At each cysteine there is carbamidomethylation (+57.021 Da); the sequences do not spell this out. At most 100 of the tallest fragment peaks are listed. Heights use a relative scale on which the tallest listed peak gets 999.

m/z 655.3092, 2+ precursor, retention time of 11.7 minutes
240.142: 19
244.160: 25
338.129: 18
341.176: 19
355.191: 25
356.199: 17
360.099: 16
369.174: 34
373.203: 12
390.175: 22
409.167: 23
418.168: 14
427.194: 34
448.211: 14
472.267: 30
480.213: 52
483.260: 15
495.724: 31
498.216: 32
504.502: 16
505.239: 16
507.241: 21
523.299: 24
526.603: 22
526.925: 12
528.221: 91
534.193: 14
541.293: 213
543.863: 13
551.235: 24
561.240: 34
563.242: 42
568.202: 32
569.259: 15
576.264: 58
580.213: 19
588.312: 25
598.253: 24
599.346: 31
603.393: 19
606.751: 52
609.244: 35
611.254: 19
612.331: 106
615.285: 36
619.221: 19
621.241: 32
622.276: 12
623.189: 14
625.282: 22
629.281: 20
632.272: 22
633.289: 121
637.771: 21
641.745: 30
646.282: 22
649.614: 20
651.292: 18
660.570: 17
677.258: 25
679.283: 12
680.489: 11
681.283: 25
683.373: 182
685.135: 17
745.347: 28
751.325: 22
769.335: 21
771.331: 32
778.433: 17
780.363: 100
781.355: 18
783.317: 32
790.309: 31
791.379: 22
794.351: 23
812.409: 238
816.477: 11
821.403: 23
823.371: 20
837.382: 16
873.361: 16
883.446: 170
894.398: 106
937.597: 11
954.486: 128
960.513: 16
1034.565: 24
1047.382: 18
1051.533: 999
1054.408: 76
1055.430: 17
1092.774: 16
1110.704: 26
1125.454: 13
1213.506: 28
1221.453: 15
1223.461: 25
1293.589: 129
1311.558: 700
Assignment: EEPAAEAAPAEPK
Posterior probability: 0.99
PTMs: none
Chemical formula: C56H88N14O22
Share of listed intensity explained: 43%
Bond coverage: 9 of 12
Protein match: 14-3-3 domain-containing protein (PDIGIT_LOCUS12876, A0A9W4UN16)
Position in protein: 255-267
Measured neutral mass: 1308.604 Da
Order not fixed by the main ion series: P9-A10, P12-K13
Ions assigned: 244.160 -> y2; 338.129 -> b3-H2O; 355.191 -> y3-H2O; 369.174 -> internal-EPAA; 373.203 -> y3; 409.167 -> b4-H2O; 498.216 -> b5; 541.293 -> y5; 609.244 -> b6-H2O; 612.331 -> y6; 683.373 -> y7; 751.325 -> b8-H2O; 769.335 -> b8; 812.409 -> y8; 883.446 -> y9; 954.486 -> y10; 1051.533 -> y11

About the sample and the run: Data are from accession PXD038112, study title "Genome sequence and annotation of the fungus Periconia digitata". This sample is of Periconia digitata origin. The sample: strain: Y3 (CNCM I-4278); material: mycelium. Proteins were subjected to digestion with trypsin. MS used: timsTOF Pro.